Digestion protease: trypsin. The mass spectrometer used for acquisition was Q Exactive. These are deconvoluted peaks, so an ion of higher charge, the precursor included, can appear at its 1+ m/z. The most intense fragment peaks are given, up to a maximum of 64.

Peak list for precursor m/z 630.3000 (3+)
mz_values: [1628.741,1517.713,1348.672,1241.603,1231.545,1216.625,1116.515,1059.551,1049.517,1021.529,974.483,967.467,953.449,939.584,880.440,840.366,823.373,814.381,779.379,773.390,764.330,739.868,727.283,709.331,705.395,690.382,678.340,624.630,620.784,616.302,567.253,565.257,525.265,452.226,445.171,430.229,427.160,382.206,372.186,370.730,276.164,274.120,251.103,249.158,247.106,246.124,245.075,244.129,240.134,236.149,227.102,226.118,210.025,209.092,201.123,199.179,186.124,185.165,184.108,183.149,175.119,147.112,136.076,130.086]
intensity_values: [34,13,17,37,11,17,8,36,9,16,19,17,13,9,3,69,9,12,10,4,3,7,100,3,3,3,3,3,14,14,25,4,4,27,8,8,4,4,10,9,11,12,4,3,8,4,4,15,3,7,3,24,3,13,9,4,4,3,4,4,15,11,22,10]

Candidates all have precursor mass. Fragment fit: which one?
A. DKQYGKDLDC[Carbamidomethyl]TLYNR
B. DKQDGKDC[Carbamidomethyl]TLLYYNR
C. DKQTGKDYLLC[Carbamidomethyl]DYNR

It is C, DKQTGKDYLLC[Carbamidomethyl]DYNR.

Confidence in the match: very high, 99%
Ions assigned: Imm-Y at 136.08 | y_1 at 175.12 | int GK at 186.12 | b_2-H2O at 226.12 | b_2-NH3 at 227.10 | b_2 at 244.13 | int LC[Carbamidomethyl] at 274.12 | b_3 at 372.19 | y_3 at 452.23 | b_9^2 at 525.27 | y_4 at 567.25 | prec-NH3^3 at 624.63 | y_5 at 727.28 | b_7 at 773.39 | y_13-H2O^2 at 814.38 | y_6 at 840.37 | y_7 at 953.45 | a_9 at 1021.53 | b_9 at 1049.52 | y_8 at 1116.52 | y_9 at 1231.55 | y_12 at 1517.71 | y_13-NH3 at 1628.74